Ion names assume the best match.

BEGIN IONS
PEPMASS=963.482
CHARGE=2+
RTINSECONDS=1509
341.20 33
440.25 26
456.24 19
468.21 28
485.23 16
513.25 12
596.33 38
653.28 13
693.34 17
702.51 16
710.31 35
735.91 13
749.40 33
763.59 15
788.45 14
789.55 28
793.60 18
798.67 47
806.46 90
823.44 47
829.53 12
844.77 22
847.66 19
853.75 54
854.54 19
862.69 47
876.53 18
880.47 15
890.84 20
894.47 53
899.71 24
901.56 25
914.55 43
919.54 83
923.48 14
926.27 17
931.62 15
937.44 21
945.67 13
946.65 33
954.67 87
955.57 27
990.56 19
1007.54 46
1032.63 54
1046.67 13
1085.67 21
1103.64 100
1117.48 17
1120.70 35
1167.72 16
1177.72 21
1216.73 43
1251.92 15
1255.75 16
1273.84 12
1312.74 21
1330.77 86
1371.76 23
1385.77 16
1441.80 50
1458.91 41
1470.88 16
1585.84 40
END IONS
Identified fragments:
y3: 341.20
a4: 440.25
y4: 456.24
b4: 468.21
b5: 596.33
b6-NH3: 693.34
b6: 710.31
b13++: 735.91
y6: 749.40
y7-H2O: 788.45
b14++: 793.60
y14++: 798.67
y7: 806.46
b7: 823.44
y15++: 862.69
b8-H2O: 876.53
b8: 894.47
y8-H2O: 901.56
y8: 919.54
precursor-H2O++: 954.67
b9-NH3: 990.56
b9: 1007.54
y9: 1032.63
y10-H2O: 1085.67
y10: 1103.64
b10: 1120.70
b11: 1177.72
y11: 1216.73
y12-H2O: 1312.74
y12: 1330.77
b12: 1371.76
y13: 1458.91
b13: 1470.88
b14: 1585.84
Call: SDQHQNLAIIGH(cam)VDHGK (85%)
Elemental formula: C81H128N28O27; Matched intensity: 68%; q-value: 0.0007; Observed mass: 1924.949 Da

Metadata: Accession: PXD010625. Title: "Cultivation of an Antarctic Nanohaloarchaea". Recorded for this sample: run type: fraction series; organism: Candidatus Nanohaloarchaeum antarcticus with Halorubrum lacusprofundi (enrichment co-culture); material: cells (whole cell protein extract); extract: SDS-PAGE gel slice, in-gel trypsin digest; fraction: gel slice 52-95 kDa. For digestion, trypsin was used. MS/MS acquired on Orbitrap Fusion Lumos. MS2 resolution: low (0.5 m/z tolerance).